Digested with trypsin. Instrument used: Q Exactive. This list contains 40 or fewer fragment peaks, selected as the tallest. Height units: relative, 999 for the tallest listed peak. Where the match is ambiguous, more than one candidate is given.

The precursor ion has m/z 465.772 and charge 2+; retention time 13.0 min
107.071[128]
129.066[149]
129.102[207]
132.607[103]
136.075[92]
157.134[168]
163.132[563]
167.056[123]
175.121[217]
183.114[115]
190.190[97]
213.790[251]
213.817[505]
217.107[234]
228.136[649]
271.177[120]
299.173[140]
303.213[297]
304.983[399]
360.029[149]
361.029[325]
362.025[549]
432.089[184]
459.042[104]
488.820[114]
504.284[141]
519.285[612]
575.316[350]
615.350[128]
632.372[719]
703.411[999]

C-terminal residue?
K (lysine).

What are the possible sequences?
1. AGVALTDRK	almost certain, 99%

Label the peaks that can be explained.
129.07 b2; 129.10 y1-H2O; 228.14 b3; 271.18 a4; 299.17 b4; 303.21 y2; 519.29 y4; 615.35 y5-NH3; 632.37 y5; 703.41 y6

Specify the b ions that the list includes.
b2, b3 and b4.

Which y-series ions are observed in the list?
y2, y4, y5 and y6.

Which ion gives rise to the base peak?
Ion y6 is the peak at m/z 703.411: the last 6 residues (ALTDRK), charge 1+.